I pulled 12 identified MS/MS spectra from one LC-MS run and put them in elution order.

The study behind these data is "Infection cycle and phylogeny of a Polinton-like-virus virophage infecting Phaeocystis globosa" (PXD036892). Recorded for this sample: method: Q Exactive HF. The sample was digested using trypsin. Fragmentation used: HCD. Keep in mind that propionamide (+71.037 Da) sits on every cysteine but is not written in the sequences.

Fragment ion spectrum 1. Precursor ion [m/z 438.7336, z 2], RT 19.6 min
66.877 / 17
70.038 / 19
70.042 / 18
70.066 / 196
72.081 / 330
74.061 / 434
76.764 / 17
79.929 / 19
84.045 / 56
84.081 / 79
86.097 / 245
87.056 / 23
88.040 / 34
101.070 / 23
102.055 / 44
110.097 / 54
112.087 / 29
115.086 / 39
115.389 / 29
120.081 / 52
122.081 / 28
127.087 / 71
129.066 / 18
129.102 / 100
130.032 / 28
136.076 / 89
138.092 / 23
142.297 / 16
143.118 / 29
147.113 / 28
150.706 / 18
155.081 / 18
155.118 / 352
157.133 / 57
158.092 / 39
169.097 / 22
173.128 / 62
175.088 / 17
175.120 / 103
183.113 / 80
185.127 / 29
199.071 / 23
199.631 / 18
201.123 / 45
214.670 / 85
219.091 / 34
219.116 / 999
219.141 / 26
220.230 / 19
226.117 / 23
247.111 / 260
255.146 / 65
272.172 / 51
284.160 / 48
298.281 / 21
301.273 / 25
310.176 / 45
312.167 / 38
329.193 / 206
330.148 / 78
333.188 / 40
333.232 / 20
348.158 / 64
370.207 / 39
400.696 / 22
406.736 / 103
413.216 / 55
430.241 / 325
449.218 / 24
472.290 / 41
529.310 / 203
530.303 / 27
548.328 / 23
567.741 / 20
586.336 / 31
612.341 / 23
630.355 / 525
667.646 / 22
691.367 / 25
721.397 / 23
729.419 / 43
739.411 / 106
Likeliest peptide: M[+15.9949]VTVTGPR, probability 99%
Theoretical neutral mass: 875.4535 Da
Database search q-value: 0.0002
Neutral mass: 875.453 Da
Peak assignments: 175.12 (y1), 272.17 (y2), 329.19 (y3), 430.24 (y4), 529.31 (y5), 630.36 (y6), 729.42 (y7), 247.11 (b2), 348.16 (b3), 158.09 (y1-17), 255.15 (y2-17), 312.17 (y3-17), 413.22 (y4-17), 612.34 (y6-18), 183.11 (b2-64), 284.16 (b3-64), 330.15 (b3-18), 219.12 (a2), 406.74 (p-64^2+), 127.09 (internal-GP-28), 155.08 (internal-GP), 173.13 (internal-VT-28), 201.12 (internal-VT), 70.07 (immonium P), 72.08 (immonium V), 74.06 (immonium T), 112.09 (immonium R-17)

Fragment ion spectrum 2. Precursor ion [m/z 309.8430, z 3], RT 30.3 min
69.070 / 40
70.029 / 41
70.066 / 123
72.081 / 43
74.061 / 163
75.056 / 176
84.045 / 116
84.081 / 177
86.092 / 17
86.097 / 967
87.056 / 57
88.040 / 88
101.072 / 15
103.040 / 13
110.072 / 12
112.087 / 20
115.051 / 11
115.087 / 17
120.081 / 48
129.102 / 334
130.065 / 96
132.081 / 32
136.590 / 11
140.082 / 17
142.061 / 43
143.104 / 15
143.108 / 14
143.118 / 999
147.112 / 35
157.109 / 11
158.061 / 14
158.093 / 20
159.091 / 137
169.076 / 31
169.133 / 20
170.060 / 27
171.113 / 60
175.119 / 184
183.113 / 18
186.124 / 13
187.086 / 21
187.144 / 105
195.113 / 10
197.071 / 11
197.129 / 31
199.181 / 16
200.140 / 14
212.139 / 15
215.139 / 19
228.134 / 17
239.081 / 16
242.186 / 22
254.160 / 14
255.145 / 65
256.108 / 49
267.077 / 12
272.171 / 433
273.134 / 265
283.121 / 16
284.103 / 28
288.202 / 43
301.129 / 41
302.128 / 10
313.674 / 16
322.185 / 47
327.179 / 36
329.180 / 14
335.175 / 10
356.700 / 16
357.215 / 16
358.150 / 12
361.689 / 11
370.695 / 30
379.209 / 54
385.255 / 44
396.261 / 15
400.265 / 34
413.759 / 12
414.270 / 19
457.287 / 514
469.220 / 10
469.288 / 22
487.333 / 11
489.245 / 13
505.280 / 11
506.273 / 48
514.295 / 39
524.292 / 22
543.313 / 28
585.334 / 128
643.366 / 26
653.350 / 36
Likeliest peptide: GINWGKPR, probability 99%
Theoretical neutral mass: 926.5086 Da
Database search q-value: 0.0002
Neutral mass: 926.507 Da
Peak assignments: 175.12 (y1), 272.17 (y2), 136.59 (y2^2+), 400.27 (y3), 457.29 (y4), 643.37 (y5), 322.19 (y5^2+), 379.21 (y6^2+), 171.11 (b2), 157.11 (y1-18), 158.09 (y1-17), 254.16 (y2-18), 255.15 (y2-17), 313.67 (y5-17^2+), 370.70 (y6-17^2+), 143.12 (a2), 186.12 (internal-GK), 200.14 (internal-IN-28), 228.13 (internal-IN), 273.13 (internal-NW-28), 301.13 (internal-NW), 358.15 (internal-NWG), 70.07 (immonium P), 84.08 (immonium K-17), 86.10 (immonium L/I), 87.06 (immonium N), 112.09 (immonium R-17), 159.09 (immonium W)

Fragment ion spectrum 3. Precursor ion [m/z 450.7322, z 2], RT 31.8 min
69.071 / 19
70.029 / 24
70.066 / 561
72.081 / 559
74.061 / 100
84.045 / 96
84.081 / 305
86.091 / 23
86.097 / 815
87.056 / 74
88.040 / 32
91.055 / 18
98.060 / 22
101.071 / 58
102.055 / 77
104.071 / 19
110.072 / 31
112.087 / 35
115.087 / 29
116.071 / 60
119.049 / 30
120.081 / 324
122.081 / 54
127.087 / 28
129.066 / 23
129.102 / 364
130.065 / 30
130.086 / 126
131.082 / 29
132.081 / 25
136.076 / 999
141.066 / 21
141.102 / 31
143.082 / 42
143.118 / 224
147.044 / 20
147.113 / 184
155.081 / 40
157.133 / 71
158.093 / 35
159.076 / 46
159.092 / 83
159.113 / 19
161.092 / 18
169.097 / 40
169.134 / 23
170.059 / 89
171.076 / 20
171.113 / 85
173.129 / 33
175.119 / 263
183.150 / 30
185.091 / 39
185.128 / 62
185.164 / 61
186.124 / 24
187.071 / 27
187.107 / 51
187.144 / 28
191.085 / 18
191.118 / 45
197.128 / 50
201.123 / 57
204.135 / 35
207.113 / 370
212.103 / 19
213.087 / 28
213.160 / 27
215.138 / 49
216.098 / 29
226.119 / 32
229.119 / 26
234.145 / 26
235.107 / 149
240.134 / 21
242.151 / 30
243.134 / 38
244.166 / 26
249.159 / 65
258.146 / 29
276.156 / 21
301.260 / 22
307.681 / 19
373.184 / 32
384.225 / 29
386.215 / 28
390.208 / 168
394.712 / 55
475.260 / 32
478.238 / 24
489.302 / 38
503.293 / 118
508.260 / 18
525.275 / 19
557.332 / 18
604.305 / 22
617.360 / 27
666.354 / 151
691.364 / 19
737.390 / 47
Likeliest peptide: YAYLSQR, probability 95%
Theoretical neutral mass: 899.4501 Da
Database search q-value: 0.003
Neutral mass: 899.450 Da
Peak assignments: 175.12 (y1), 390.21 (y3), 503.29 (y4), 666.35 (y5), 737.39 (y6), 235.11 (b2), 158.09 (y1-17), 373.18 (y3-17), 207.11 (a2), 84.05 (immonium Q-17), 86.10 (immonium L/I), 101.07 (immonium Q), 112.09 (immonium R-17), 136.08 (immonium Y)

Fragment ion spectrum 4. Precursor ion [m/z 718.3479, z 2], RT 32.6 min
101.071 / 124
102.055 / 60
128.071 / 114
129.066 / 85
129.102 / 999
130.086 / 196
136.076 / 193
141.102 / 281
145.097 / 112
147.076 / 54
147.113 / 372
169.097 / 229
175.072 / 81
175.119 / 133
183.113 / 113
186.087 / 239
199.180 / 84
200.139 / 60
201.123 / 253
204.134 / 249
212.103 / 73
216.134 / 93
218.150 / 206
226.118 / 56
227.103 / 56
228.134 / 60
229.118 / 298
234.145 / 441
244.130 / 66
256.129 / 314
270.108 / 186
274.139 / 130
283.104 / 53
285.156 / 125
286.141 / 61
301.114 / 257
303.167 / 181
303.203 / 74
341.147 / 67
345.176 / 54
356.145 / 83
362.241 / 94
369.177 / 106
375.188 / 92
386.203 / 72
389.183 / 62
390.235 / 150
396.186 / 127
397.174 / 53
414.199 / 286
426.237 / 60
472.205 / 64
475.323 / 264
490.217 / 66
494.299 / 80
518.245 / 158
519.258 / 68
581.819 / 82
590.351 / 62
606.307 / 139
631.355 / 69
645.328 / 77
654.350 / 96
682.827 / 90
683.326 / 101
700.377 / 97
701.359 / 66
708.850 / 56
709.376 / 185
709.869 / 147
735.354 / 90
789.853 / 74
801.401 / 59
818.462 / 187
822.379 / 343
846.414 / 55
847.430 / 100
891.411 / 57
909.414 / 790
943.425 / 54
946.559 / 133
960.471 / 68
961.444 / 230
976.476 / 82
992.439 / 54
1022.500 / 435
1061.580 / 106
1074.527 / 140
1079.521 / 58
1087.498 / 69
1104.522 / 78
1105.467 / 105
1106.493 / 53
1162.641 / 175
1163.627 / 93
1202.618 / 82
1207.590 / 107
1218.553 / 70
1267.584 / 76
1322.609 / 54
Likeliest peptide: APYQEHTDYLAK, probability 99%
Theoretical neutral mass: 1434.6779 Da
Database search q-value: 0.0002
Neutral mass: 1434.681 Da
Peak assignments: 147.11 (y1), 218.15 (y2), 494.30 (y4), 847.43 (y7), 976.48 (y8), 1104.52 (y9), 1267.58 (y10), 682.83 (y11^2+), 169.10 (b2), 1105.47 (b9), 1218.55 (b10), 129.10 (y1-18), 130.09 (y1-17), 200.14 (y2-18), 201.12 (y2-17), 1087.50 (y9-17), 141.10 (a2), 101.07 (immonium Q), 102.06 (immonium E), 136.08 (immonium Y), 683.33 (y11^2+ 13C)

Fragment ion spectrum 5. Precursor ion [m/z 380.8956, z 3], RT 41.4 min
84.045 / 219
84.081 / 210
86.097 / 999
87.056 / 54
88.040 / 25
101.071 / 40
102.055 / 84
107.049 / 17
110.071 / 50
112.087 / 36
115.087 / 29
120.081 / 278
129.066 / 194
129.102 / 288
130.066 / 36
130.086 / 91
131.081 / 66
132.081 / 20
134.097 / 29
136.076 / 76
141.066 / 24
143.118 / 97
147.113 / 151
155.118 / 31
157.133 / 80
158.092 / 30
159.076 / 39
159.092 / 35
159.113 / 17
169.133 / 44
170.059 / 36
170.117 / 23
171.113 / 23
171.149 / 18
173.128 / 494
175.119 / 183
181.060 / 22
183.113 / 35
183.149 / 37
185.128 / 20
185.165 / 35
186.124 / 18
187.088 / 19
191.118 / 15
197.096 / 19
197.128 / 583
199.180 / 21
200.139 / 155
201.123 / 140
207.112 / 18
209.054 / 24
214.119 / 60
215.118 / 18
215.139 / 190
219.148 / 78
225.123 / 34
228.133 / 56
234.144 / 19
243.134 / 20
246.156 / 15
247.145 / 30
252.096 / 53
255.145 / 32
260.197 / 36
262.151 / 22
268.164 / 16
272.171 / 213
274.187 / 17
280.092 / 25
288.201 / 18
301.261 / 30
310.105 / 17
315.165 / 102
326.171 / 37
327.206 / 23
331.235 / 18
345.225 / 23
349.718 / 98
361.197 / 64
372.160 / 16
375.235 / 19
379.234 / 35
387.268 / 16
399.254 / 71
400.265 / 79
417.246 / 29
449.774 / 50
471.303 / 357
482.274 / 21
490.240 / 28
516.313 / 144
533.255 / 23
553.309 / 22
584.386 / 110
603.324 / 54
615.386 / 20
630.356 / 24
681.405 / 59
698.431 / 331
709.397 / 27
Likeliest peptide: EITVNIAKPR, probability 99%
Theoretical neutral mass: 1139.6663 Da
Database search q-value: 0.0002
Neutral mass: 1139.665 Da
Peak assignments: 175.12 (y1), 272.17 (y2), 400.27 (y3), 471.30 (y4), 584.39 (y5), 698.43 (y6), 349.72 (y6^2+), 399.25 (y7^2+), 449.77 (y8^2+), 243.13 (b2), 158.09 (y1-17), 255.15 (y2-17), 681.41 (y6-17), 225.12 (b2-18), 326.17 (b3-18), 102.06 (a1), 215.14 (a2), 315.17 (internal-TVN), 84.05 (immonium E-18), 84.08 (immonium K-17), 86.10 (immonium L/I), 87.06 (immonium N), 112.09 (immonium R-17)

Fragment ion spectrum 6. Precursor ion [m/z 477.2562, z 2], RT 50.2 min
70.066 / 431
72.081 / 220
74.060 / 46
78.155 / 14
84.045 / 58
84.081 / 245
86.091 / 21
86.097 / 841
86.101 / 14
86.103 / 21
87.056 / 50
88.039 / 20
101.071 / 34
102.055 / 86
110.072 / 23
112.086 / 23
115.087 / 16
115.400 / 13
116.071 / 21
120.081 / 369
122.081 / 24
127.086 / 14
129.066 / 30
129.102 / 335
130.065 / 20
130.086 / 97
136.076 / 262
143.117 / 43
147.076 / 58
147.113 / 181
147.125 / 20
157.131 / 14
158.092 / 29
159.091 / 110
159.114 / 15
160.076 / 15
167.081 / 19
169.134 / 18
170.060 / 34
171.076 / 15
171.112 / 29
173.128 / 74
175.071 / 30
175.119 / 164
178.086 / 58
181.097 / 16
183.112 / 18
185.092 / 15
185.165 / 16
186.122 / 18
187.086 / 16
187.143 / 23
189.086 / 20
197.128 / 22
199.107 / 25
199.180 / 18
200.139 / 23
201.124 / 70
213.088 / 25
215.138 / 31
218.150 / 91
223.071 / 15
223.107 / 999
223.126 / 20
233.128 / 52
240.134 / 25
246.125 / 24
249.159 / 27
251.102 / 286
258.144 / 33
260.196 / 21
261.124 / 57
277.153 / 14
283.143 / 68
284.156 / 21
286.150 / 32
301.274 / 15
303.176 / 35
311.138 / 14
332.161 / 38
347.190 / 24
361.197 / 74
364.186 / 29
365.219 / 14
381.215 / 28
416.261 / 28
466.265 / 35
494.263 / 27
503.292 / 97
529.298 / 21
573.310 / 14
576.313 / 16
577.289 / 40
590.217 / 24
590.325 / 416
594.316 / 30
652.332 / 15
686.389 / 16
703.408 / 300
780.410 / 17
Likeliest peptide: SYLSSLQR, probability 99%
Theoretical neutral mass: 952.4978 Da
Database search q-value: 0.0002
Neutral mass: 952.498 Da
Peak assignments: 175.12 (y1), 303.18 (y2), 416.26 (y3), 503.29 (y4), 590.33 (y5), 703.41 (y6), 251.10 (b2), 364.19 (b3), 158.09 (y1-17), 286.15 (y2-17), 686.39 (y6-17), 223.11 (a2), 147.08 (internal-SS-28), 173.13 (internal-LS-28), 175.07 (internal-SS), 183.11 (internal-LS-18), 201.12 (internal-LS), 249.16 (internal-YL-28), 277.15 (internal-YL), 84.05 (immonium Q-17), 86.10 (immonium L/I), 101.07 (immonium Q), 112.09 (immonium R-17), 136.08 (immonium Y)

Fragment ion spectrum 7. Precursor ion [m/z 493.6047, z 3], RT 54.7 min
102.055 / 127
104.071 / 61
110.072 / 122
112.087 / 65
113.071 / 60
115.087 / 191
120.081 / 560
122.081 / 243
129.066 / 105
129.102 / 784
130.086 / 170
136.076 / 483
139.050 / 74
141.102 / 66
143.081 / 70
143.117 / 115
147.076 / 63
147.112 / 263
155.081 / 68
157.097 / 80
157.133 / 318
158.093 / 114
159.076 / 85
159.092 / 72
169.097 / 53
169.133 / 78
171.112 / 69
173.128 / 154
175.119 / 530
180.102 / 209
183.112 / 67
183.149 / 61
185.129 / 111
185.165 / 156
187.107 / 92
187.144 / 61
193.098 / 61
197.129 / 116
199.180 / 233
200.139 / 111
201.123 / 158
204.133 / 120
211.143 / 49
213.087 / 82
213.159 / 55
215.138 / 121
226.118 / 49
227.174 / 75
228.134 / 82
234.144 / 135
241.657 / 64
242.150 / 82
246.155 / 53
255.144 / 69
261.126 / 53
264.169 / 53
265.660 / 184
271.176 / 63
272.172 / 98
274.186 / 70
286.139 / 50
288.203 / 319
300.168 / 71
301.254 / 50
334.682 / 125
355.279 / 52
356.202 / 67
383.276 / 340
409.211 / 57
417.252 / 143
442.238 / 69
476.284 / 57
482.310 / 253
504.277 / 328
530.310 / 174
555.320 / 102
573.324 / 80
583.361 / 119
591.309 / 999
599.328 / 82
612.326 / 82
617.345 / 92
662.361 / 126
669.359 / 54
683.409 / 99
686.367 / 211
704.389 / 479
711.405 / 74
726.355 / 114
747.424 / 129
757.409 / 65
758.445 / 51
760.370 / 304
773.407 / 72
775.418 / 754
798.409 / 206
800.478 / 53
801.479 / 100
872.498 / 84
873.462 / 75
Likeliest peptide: RIIM[+15.9949]SSALSSELR, probability 99%
Theoretical neutral mass: 1477.7923 Da
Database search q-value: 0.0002
Neutral mass: 1477.792 Da
Peak assignments: 175.12 (y1), 288.20 (y2), 417.25 (y3), 504.28 (y4), 591.31 (y5), 383.28 (b3), 530.31 (b4), 265.66 (b4^2+), 617.35 (b5), 775.42 (b7), 158.09 (y1-17), 271.18 (y2-17), 599.33 (b5-18), 300.17 (b5-18^2+), 686.37 (b6-18), 757.41 (b7-18), 355.28 (a3), 102.06 (immonium E), 112.09 (immonium R-17)

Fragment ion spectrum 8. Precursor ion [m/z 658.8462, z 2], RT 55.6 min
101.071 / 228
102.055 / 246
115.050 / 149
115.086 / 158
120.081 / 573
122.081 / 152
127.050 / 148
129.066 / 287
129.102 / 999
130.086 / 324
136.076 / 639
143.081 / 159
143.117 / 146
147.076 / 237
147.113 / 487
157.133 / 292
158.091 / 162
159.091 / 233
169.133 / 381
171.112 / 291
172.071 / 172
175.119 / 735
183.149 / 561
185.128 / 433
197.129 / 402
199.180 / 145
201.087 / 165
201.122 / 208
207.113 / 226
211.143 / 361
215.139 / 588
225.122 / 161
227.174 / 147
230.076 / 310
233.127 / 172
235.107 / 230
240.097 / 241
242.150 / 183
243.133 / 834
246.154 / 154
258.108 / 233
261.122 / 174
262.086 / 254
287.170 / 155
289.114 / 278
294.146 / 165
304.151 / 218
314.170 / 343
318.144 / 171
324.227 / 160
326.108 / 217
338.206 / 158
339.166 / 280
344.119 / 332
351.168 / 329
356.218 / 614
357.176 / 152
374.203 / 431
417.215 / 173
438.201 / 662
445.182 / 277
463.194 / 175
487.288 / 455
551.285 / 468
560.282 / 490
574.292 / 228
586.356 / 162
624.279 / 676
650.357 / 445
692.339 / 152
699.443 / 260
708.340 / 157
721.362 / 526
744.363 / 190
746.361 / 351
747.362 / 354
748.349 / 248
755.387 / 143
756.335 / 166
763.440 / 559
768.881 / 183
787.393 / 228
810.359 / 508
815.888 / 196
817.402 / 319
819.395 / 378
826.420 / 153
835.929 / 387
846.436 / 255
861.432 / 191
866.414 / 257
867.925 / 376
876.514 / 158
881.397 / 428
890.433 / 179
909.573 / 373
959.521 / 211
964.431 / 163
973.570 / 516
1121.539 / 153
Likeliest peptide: GGGGDPILVGM[+15.9949]TVK, probability 90%
Theoretical neutral mass: 1315.6806 Da
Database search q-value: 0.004
Neutral mass: 1315.678 Da
Peak assignments: 147.11 (y1), 551.29 (y5), 650.36 (y6), 763.44 (y7), 876.51 (y8), 973.57 (y9), 487.29 (y9^2+), 115.05 (b2), 172.07 (b3), 344.12 (b5), 129.10 (y1-18), 130.09 (y1-17), 586.36 (y6-64), 699.44 (y7-64), 909.57 (y9-64), 326.11 (b5-18)

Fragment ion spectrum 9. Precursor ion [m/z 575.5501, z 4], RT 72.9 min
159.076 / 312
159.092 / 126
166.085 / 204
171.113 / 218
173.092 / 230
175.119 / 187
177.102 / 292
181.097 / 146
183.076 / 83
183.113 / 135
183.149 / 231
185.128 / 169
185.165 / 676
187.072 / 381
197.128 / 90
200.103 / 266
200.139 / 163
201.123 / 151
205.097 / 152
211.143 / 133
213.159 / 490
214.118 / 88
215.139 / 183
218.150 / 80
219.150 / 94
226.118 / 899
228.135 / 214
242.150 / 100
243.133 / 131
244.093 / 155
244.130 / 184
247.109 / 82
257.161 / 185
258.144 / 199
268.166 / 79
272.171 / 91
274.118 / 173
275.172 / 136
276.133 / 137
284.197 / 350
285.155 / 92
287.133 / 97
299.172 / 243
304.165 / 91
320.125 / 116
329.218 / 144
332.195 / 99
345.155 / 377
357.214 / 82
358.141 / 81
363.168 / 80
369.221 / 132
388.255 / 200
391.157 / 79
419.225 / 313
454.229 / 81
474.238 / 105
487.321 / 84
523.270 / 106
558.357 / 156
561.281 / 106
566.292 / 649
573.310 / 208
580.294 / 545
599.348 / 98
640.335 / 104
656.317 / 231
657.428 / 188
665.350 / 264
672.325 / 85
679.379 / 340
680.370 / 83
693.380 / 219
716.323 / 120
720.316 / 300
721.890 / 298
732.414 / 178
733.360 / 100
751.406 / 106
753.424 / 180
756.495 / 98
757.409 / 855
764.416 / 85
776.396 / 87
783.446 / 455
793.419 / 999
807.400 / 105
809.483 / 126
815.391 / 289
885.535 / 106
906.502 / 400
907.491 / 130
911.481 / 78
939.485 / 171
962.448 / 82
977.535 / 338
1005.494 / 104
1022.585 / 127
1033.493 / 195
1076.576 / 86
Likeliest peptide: ADGFAQVM[+15.9949]PTDKHEVVAVLQK, probability 90%
Theoretical neutral mass: 2298.1678 Da
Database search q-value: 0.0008
Neutral mass: 2298.171 Da
Peak assignments: 275.17 (y2), 388.26 (y3), 487.32 (y4), 558.36 (y5), 657.43 (y6), 329.22 (y6^2+), 756.50 (y7), 885.54 (y8), 1022.59 (y9), 732.41 (y13^2+), 187.07 (b2), 244.09 (b3), 391.16 (b4), 257.16 (y2-18), 258.14 (y2-17), 159.08 (a2), 363.17 (a4)

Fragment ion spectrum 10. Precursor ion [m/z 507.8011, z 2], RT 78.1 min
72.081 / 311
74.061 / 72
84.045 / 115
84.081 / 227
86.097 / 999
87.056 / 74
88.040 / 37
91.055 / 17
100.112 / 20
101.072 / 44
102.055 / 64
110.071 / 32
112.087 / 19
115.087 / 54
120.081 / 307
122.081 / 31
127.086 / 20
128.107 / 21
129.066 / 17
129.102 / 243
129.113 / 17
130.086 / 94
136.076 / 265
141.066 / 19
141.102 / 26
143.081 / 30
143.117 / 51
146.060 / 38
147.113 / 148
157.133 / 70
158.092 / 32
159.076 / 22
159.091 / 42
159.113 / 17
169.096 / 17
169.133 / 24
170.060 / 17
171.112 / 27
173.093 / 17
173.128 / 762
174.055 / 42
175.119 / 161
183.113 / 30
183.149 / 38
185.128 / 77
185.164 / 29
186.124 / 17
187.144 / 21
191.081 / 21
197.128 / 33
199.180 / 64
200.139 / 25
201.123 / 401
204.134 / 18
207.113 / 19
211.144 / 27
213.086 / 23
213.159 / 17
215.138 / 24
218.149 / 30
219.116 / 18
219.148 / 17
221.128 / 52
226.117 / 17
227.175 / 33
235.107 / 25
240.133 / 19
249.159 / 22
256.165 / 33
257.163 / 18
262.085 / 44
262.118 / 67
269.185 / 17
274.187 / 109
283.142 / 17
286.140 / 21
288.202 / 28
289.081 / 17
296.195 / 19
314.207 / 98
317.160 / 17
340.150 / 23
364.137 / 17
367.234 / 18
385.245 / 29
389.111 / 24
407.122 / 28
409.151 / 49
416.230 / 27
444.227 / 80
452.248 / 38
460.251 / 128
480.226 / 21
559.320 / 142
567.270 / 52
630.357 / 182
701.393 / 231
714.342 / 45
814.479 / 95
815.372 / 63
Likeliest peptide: SLLAAVGEVR, probability 99%
Theoretical neutral mass: 1013.5869 Da
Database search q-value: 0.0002
Neutral mass: 1013.588 Da
Peak assignments: 175.12 (y1), 274.19 (y2), 460.25 (y4), 559.32 (y5), 630.36 (y6), 701.39 (y7), 814.48 (y8), 201.12 (b2), 314.21 (b3), 385.25 (b4), 158.09 (y1-17), 257.16 (y2-17), 183.11 (b2-18), 296.20 (b3-18), 367.23 (b4-18), 173.13 (a2), 115.09 (internal-AA-28), 143.08 (internal-AA), 143.12 (internal-AV-28), 157.13 (internal-LA-28), 171.11 (internal-AV), 185.13 (internal-LA), 199.18 (internal-LL-28), 227.18 (internal-LL), 256.17 (internal-LAA), 286.14 (internal-VGE), 72.08 (immonium V), 84.05 (immonium E-18), 86.10 (immonium L/I), 102.06 (immonium E), 112.09 (immonium R-17), 129.11 (immonium R)

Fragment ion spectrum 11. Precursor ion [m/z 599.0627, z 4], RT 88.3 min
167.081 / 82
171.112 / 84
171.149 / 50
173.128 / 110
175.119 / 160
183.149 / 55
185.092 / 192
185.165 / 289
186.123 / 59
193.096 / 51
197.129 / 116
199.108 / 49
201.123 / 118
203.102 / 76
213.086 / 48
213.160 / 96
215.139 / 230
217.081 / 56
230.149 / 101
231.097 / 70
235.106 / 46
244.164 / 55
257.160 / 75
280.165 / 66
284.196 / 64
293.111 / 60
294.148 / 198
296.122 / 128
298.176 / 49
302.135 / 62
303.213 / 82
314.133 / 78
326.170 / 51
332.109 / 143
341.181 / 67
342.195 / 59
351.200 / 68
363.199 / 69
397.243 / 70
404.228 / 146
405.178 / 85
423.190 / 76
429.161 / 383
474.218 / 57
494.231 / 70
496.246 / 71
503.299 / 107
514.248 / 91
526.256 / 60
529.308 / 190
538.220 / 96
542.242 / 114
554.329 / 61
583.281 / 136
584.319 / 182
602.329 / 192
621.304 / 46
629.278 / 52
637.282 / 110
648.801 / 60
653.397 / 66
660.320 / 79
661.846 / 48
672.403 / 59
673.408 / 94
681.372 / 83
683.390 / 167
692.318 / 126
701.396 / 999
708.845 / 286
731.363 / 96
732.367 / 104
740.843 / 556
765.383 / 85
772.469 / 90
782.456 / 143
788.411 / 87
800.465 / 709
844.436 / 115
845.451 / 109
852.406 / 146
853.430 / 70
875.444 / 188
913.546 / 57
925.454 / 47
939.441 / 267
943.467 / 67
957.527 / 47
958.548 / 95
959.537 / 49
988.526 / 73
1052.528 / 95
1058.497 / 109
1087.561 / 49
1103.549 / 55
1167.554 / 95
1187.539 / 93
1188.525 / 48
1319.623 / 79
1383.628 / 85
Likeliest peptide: AGKFPTVVLPSEDLSSKVDEM[+15.9949]K, probability 99%
Theoretical neutral mass: 2392.2196 Da
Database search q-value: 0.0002
Neutral mass: 2392.222 Da
Peak assignments: 294.15 (y2), 423.19 (y3), 538.22 (y4), 637.28 (y5), 765.38 (y6), 852.41 (y7), 939.44 (y8), 1052.53 (y9), 1167.55 (y10), 648.80 (y11^2+), 1383.63 (y12), 692.32 (y12^2+), 740.84 (y13^2+), 494.23 (y13^3+), 257.16 (b3), 404.23 (b4), 602.33 (b6), 701.40 (b7), 351.20 (b7^2+), 800.47 (b8), 913.55 (b9), 230.15 (y2-64), 405.18 (y3-18), 474.22 (y4-64), 788.41 (y7-64), 875.44 (y8-64), 988.53 (y9-64), 1103.55 (y10-64), 1319.62 (y12-64), 660.32 (y12-64^2+), 708.85 (y13-64^2+), 584.32 (b6-18), 683.39 (b7-18), 342.20 (b7-18^2+), 782.46 (b8-18), 772.47 (a8), 167.08 (internal-PS-18), 171.11 (internal-PT-28), 173.13 (internal-TV-28), 185.09 (internal-PS), 185.17 (internal-VL-28), 186.12 (internal-GK), 199.11 (internal-PT), 201.12 (internal-TV), 213.16 (internal-VL), 217.08 (internal-SE), 280.17 (internal-PTV-18), 296.12 (internal-PSE-18), 298.18 (internal-PTV), 314.13 (internal-PSE), 332.11 (internal-SED), 397.24 (internal-PTVV), 429.16 (internal-PSED), 542.24 (internal-PSEDL), 629.28 (internal-PSEDLS)

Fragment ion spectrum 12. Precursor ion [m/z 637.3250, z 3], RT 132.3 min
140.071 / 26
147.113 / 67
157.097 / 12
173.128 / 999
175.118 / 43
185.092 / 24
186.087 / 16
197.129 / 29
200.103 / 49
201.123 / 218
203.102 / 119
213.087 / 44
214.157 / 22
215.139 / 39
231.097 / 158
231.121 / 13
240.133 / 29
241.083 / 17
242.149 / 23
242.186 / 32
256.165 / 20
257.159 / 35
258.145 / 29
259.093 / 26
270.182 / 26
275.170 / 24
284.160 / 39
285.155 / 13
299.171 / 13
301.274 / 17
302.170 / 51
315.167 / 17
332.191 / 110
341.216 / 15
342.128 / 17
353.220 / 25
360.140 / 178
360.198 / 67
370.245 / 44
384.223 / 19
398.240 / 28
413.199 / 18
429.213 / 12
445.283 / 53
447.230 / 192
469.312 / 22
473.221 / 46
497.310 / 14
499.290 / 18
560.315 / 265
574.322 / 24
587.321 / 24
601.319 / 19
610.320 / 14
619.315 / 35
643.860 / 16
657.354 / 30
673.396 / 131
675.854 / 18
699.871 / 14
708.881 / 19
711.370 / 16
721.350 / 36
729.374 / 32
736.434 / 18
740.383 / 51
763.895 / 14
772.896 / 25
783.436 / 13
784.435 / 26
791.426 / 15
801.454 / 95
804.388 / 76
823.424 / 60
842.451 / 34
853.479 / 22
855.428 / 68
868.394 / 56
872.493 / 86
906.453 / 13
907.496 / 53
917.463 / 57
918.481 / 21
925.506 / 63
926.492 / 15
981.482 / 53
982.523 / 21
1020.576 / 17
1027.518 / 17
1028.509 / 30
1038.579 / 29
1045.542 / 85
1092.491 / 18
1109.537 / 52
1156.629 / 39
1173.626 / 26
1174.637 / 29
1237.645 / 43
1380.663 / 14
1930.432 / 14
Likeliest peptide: SLTEEIKQIM[+15.9949]M[+15.9949]ELGQK, probability 99%
Theoretical neutral mass: 1908.9537 Da
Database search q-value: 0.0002
Neutral mass: 1908.953 Da
Peak assignments: 147.11 (y1), 275.17 (y2), 332.19 (y3), 445.28 (y4), 574.32 (y5), 721.35 (y6), 868.39 (y7), 981.48 (y8), 1109.54 (y9), 1237.65 (y10), 619.32 (y10^2+), 675.85 (y11^2+), 740.38 (y12^2+), 855.43 (y14^2+), 201.12 (b2), 302.17 (b3), 257.16 (y2-18), 258.15 (y2-17), 315.17 (y3-17), 657.35 (y6-64), 804.39 (y7-64), 1045.54 (y9-64), 1092.49 (y9-17), 1173.63 (y10-64), 587.32 (y10-64^2+), 610.32 (y10-18^2+), 643.86 (y11-64^2+), 823.42 (y14-64^2+), 284.16 (b3-18), 413.20 (b4-18), 783.44 (b7-18), 173.13 (a2), 186.09 (internal-GQ), 197.13 (internal-LT-18), 203.10 (internal-TE-28), 213.09 (internal-TE-18), 214.16 (internal-QI-28), 215.14 (internal-LT), 231.10 (internal-TE), 241.08 (internal-EE-18), 242.15 (internal-QI), 242.19 (internal-IK), 259.09 (internal-EE), 299.17 (internal-LGQ), 342.13 (internal-TEE-18), 360.14 (internal-TEE), 370.25 (internal-IKQ), 473.22 (internal-LTEE), 499.29 (internal-EIKQ), 1174.64 (y10-64 13C)
Probable second peptide in the scan: VGLAGVGTVGGGIAQILSGQR [z=3] - 157.10 (b2), 175.12 (y1), 270.18 (b3), 341.22 (b4), 360.20 (y3), 398.24 (b5), 447.23 (y4), 497.31 (b6), 560.32 (y5), 673.40 (y6), 801.45 (y7), 872.49 (y8), 925.51 (b12)